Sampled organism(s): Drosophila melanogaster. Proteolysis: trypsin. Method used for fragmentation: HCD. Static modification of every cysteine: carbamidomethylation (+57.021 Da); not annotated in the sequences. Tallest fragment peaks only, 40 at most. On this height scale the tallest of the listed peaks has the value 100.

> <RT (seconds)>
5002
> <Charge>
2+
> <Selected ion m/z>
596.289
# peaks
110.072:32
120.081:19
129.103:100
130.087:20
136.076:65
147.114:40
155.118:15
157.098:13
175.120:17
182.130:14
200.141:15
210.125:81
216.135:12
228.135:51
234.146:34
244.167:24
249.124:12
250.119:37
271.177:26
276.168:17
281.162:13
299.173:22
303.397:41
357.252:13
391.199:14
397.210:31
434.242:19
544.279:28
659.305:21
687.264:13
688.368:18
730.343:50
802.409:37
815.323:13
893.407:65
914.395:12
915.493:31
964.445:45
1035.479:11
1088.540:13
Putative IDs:
- [+27.9949]-KAAYADFYSK, probability 0.90
Elemental formula: C56H78N12O17 | Calculated mass: 1190.5608 Da | Cleavages seen: 9 of 9 | Protein match: Cyclope, isoform A (cype, Q9VMS1) | Residues: 49-58 | Taxon: Drosophila melanogaster | Neutral mass: 1190.563 Da | Stretches of unproven order: none
Labelled peaks: 147.114 -> y1, 234.146 -> y2, 397.210 -> y3, 544.279 -> y4, 659.305 -> y5, 730.343 -> y6, 893.407 -> y7, 964.445 -> y8, 1035.479 -> y9, 157.098 -> b1, 228.135 -> b2, 299.173 -> b3, 130.087 -> y1-NH3, 216.135 -> y2-H2O, 210.125 -> b2-H2O, 281.162 -> b3-H2O, 129.103 -> a1, 200.141 -> a2, 271.177 -> a3, 120.081 -> imm(F), 136.076 -> imm(Y)